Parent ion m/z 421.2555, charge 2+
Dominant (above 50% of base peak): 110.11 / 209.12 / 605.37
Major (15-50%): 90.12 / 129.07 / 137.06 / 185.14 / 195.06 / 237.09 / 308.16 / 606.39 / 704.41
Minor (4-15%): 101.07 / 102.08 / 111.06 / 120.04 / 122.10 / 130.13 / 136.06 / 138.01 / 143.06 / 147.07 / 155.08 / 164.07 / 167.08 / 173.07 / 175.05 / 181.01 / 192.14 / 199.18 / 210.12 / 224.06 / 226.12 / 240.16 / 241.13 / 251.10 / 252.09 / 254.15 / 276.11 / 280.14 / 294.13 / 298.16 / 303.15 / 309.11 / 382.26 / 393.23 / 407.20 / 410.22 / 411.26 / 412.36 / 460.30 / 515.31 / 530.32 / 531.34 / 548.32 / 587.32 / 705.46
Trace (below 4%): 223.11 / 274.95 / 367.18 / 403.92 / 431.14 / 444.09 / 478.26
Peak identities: 185.14 -> y(1) +R(+10.01), 298.16 -> y(2) +L, 411.26 -> y(3) +L, 548.32 -> y(4) +H, 605.37 -> y(5) +G, 704.41 -> y(6) +V, 237.09 -> b(2) +HV, 294.13 -> b(3) +G, 431.14 -> b(4) +H, 167.08 -> y(1)-H2O, 280.14 -> y(2)-H2O, 393.23 -> y(3)-H2O, 530.32 -> y(4)-H2O, 531.34 -> y(4)-NH3, 587.32 -> y(5)-H2O, 276.11 -> b(3)-H2O, 209.12 -> a(2), 606.39 -> y(5) 13C, 705.46 -> y(6) 13C
Proposed sequence: HVGHLLR(+10.01) - 0.99
Modifications: a heavy SILAC label on R7
Elemental formula: C31[13C]6H62N10[15N]4O8
Theoretical neutral mass: 840.4958 Da
Precursor error: +0.8 ppm
Matched intensity: 41%
Cleavages seen: 6 of 6
Residues whose order the peaks leave open: none

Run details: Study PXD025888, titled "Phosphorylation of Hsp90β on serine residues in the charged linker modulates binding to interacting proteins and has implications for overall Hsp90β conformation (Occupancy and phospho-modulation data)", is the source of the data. This sample is of Homo sapiens origin. The spectra were recorded on Orbitrap Fusion. The fragment scans are low resolution (about ±0.5 m/z).